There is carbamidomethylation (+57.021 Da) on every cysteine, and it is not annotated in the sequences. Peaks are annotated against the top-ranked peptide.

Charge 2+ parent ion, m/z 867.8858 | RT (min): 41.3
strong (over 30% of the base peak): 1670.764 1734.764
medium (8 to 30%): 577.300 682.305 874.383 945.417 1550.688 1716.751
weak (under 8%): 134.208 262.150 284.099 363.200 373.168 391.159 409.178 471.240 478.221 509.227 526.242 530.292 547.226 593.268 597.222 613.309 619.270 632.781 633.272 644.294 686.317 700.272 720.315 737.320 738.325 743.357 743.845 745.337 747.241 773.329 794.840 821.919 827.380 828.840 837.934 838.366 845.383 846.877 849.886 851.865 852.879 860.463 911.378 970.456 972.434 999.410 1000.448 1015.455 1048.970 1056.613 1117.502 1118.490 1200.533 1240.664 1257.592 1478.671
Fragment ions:
ion	m/z
y2 +SR	262.150
y3 +T	363.200
y4 +D	478.221
y5 +V	577.300
y6 +C	737.320
y7 +H	874.383
y8 +A	945.417
y10 +TA	1117.502
y11 2+ +M[+15.9949]	632.781
y12 2+ +V	682.305
b4	471.240
y11-CH4SO	1200.533
b7-NH3	773.329
p	1734.764
Candidate: ANWVM[+15.9949]TAAHCVDTSR 99%
Formula: C71H111N23O24S2
Error: -2.5 ppm
Cleavages seen: 10 of 14
Measured neutral mass: 1733.757 Da
Residues whose order the peaks leave open: A1-W3, T6-A7, S14-R15

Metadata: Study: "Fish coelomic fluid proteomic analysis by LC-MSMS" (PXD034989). Enzymatic digestion was performed using trypsin. The peptides were measured on timsTOF Pro.